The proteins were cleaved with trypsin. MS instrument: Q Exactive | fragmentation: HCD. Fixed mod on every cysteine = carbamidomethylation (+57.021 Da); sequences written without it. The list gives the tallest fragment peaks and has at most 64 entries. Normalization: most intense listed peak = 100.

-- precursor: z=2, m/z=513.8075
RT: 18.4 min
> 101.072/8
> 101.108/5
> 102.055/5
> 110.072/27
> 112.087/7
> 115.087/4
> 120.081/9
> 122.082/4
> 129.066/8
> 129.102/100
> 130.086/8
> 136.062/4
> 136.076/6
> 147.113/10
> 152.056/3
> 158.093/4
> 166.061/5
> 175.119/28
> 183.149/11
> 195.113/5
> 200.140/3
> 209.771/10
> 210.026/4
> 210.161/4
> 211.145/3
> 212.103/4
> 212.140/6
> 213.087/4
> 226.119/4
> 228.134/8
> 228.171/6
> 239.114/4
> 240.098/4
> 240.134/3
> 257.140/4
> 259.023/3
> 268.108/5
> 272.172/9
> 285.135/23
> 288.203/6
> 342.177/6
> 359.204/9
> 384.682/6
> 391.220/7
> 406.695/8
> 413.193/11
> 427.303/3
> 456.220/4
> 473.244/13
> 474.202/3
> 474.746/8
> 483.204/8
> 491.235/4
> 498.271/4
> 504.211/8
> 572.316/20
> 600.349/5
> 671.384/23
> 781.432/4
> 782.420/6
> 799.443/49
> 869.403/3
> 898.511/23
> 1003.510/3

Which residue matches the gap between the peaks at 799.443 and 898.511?
Observed difference: 99.068. Matching residue: valine (V). Residue mass: 99.068.

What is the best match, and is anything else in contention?
KVQVVNPSR
Assignment confidence: 99%

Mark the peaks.
101.072	immonium Q
101.108	a1
112.087	immonium R-NH3
158.093	y1-NH3
175.119	y1
210.161	b2-H2O
211.145	b2-NH3
228.171	b2
342.177	y3-NH3
359.204	y3
391.220	y7-H2O^2
456.220	y4-NH3
473.244	y4
572.316	y5
671.384	y6
781.432	y7-H2O
782.420	y7-NH3
799.443	y7
898.511	y8

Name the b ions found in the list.
b2.

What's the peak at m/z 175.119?
Assignment for m/z 175.119: y1, i.e. the last residue (R), charge 1+.

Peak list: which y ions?
y1, y3, y4, y5, y6, y7 and y8.

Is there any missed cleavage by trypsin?
The enzyme failed to cut after K1, giving a count of 1.